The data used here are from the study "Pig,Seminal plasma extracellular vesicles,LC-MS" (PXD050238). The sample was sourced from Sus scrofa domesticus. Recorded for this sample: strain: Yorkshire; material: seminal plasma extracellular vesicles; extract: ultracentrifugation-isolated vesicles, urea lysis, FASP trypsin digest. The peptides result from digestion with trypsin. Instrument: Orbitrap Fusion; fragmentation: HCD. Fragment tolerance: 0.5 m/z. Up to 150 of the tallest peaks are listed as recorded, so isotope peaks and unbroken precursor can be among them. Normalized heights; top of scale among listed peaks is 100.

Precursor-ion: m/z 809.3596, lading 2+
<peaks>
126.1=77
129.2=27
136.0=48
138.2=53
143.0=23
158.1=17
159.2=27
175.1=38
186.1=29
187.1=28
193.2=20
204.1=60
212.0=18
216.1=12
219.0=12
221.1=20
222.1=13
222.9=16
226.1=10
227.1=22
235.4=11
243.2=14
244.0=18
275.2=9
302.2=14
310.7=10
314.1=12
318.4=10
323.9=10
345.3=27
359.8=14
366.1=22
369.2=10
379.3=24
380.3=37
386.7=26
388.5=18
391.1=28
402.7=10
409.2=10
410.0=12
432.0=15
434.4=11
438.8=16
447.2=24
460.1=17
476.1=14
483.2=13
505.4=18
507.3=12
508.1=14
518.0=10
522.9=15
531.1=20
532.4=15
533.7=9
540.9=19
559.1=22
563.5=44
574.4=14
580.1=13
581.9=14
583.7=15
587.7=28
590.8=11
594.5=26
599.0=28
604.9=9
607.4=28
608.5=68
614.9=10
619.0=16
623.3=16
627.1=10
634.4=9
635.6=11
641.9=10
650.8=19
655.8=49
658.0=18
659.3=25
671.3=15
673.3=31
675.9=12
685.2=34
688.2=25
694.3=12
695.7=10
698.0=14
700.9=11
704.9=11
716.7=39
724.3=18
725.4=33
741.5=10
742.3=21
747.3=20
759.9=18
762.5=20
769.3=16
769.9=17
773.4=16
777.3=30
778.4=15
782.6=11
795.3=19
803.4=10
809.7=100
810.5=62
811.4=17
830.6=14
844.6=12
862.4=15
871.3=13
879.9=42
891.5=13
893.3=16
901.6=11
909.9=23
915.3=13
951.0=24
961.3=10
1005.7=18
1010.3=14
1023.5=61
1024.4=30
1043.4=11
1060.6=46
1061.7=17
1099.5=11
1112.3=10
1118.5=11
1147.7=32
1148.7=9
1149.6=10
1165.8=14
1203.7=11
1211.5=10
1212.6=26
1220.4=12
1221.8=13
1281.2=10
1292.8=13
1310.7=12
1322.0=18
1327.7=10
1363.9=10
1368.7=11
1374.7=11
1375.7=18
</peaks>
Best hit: DAGYSTEM[Oxidation]KEESVR
How sure: highly likely, 90%
Modified residues: oxidation on M8
Error: +3.6 ppm
Matched intensity: 14%
Bonds covered: 7 of 13
Measured neutral mass: 1616.705 Da
Residues the ladder does not order: D1-A2, S5-T6, K9-V13
Identified fragments: 175.1 [y1], 747.3 [y6], 1023.5 [y8], 1211.5 [y10], 1374.7 [y11], 688.2 [y11 2+], 716.7 [y12 2+], 244.0 [b3], 724.3 [b7], 871.3 [b8], 158.1 [y1-NH3], 226.1 [b3-H2O], 476.1 [b5-H2O], 159.2 [a2], 216.1 [a3], 136.0 [Y immonium], 1024.4 [y8 isotope]